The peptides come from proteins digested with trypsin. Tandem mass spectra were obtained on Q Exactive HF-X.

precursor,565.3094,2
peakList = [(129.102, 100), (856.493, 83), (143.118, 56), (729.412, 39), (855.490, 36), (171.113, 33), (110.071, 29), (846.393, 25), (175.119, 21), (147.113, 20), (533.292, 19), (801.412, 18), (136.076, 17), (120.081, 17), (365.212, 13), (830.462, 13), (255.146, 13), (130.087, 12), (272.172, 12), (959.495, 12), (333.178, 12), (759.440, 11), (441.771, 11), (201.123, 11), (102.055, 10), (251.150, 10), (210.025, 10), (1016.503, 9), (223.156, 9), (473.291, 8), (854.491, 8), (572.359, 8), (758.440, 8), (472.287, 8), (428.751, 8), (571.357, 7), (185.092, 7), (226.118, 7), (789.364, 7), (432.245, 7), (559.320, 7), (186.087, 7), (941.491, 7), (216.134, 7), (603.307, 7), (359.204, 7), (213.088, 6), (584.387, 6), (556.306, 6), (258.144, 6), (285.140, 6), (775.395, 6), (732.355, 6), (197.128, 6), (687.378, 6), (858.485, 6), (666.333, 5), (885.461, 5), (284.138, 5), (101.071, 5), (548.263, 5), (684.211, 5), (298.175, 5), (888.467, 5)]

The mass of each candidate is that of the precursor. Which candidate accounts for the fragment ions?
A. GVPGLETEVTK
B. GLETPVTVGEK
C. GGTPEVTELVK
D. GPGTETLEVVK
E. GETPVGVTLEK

Candidate B, GLETPVTVGEK.

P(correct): 99%
Peak annotations:
m/z 147.113: y1
m/z 333.178: y3
m/z 432.245: y4
m/z 533.292: y5
m/z 729.412: y7
m/z 365.212: y7++
m/z 830.462: y8
m/z 959.495: y9
m/z 171.113: b2
m/z 129.102: y1-H2O
m/z 130.087: y1-NH3
m/z 258.144: y2-H2O
m/z 941.491: y9-H2O
m/z 143.118: a2
m/z 556.306: p-H2O++
m/z 298.175: internal TPV
m/z 102.055: E immonium